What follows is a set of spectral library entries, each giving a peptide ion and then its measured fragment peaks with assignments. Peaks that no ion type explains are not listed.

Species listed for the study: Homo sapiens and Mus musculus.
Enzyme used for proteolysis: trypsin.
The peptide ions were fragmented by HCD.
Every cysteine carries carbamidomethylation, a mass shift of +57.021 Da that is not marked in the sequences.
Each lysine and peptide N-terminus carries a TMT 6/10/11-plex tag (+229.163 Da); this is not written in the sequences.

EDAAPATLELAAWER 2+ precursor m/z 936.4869
158.09: 6 y1-NH3
159.09: 9 W immonium
175.12: 33 y1
230.17: 55 whole tag
243.13: 6 int. LE
252.13: 8 int. PAT-H2O
270.14: 7 int. PAT
304.16: 4 y2
331.22: 24 a1
359.21: 22 b1
473.22: 8 y3-NH3
474.24: 100 b2
490.25: 6 y3
512.27: 11 int. PATLE
517.28: 10 a3
545.27: 70 b3
561.28: 8 y4
588.32: 20 a4
616.31: 80 b4
632.31: 6 y5
745.40: 25 y6
784.40: 11 b6
867.43: 11 b7-H2O
874.43: 8 y7
885.45: 21 b7
927.48: 16 prec-H2O++
987.52: 10 y8
1088.57: 8 y9
1127.58: 18 b9
1159.60: 6 y10
1240.66: 9 b10
1256.66: 75 y11
1311.69: 11 b11
1327.71: 20 y12
1382.73: 8 b12
1398.73: 47 y13
1513.75: 23 y14
1697.84: 7 b14
Confidence: confident

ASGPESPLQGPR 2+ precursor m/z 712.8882
158.09: 8 y1-NH3
175.12: 24 y1
230.17: 100 whole tag
255.15: 23 y2-NH3
272.17: 9 y2
273.21: 37 a1
301.21: 42 b1
312.17: 28 y3-NH3
329.19: 13 y3
339.20: 7 int. PLQ
360.24: 9 a2
388.24: 18 b2
440.23: 5 y4-NH3
445.26: 22 b3
643.36: 6 a5
667.39: 13 y6
671.36: 34 b5
703.88: 19 prec-H2O++
740.38: 9 b6-H2O
754.42: 36 y7
758.39: 46 b6
968.53: 16 b8
980.52: 19 y9
1037.54: 24 y10
1096.58: 13 b9
1124.57: 45 y11
1153.60: 10 b10
Confidence: confident

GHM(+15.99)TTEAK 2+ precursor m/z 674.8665
110.07: 2 H immonium
230.17: 28 whole tag
287.19: 3 b1
376.27: 6 y1
396.26: 17 a2
424.25: 5 b2
447.31: 8 y2
642.87: 100 prec-CH4SO++
677.40: 10 y4
778.44: 5 y5
861.48: 6 y6-CH4SO
Confidence: confident

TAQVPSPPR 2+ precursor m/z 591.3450
112.09: 5 R-NH3 immonium
158.09: 7 y1-NH3
167.08: 7 int. PS-H2O
175.12: 37 y1
185.09: 6 int. PS
230.17: 87 whole tag
255.15: 24 y2-NH3
272.17: 13 y2
303.22: 14 a1
331.22: 26 b1
352.20: 100 y3-NH3
369.22: 29 y3
374.26: 5 a2
402.26: 25 b2
502.32: 9 a3
530.31: 92 b3
536.28: 12 y5-NH3
553.31: 53 y5
582.34: 20 prec-H2O++
582.84: 15 prec-NH3++
601.39: 21 a4
629.38: 97 b4
652.38: 20 y6
726.43: 6 b5
780.43: 17 y7
785.47: 14 a6
795.46: 22 b6-H2O
813.46: 52 b6
851.47: 30 y8
Confidence: confident

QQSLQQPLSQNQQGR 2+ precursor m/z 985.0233
175.12: 19 y1
211.14: 8 int. PL
230.17: 79 whole tag
232.14: 7 y2
330.23: 38 a1
358.23: 71 b1
360.20: 8 y3
458.29: 8 a2
486.28: 45 b2
545.32: 9 a3
573.32: 62 b3
602.30: 11 y5
658.41: 9 a4
686.40: 34 b4
730.36: 10 y6
786.46: 15 a5
814.46: 60 b5
817.39: 21 y7
942.52: 64 b6
976.50: 33 prec-NH3++
1010.50: 13 y9-NH3
1027.52: 100 y9
1138.55: 19 y10-NH3
1152.66: 18 b8
1155.58: 43 y10
1283.64: 30 y11
1483.76: 26 y13
1594.80: 11 y14-NH3
1611.83: 16 y14
Confidence: confident